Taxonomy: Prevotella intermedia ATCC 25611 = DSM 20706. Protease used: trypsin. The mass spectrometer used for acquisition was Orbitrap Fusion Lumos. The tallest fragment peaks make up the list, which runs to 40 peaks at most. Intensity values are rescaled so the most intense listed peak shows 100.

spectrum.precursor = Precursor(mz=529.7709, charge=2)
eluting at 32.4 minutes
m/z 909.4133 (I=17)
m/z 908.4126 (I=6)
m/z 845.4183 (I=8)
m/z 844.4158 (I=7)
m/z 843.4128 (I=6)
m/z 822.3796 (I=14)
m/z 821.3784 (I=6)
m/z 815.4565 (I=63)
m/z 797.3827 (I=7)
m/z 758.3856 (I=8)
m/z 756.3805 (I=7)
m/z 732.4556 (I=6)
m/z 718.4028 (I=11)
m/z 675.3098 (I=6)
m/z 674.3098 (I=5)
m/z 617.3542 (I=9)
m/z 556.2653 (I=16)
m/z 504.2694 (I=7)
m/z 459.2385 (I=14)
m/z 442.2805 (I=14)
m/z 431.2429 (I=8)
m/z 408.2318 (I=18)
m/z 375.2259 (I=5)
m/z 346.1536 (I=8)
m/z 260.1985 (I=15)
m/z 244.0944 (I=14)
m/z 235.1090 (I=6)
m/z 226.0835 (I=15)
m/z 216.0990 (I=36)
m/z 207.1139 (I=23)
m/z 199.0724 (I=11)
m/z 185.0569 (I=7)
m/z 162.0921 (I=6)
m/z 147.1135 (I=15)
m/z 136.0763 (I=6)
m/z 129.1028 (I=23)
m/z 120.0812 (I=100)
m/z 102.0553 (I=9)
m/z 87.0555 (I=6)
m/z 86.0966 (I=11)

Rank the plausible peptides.
1. NEPTLEDLK: 0.99

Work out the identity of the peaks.
y1 +K 147.1135 | y2 +L 260.1985 | y3 +D 375.2259 | y4 +E 504.2694 | y5 +L 617.3542 | y6 +T 718.4028 | y7 +P 815.4565 | y7++ 408.2318 | b2 +NE 244.0944 | y1-H2O 129.1028 | b2-H2O 226.0835 | a1 87.0555 | a2 216.0990 | int. PTLED 556.2653 | immonium L/I 86.0966 | immonium E 102.0553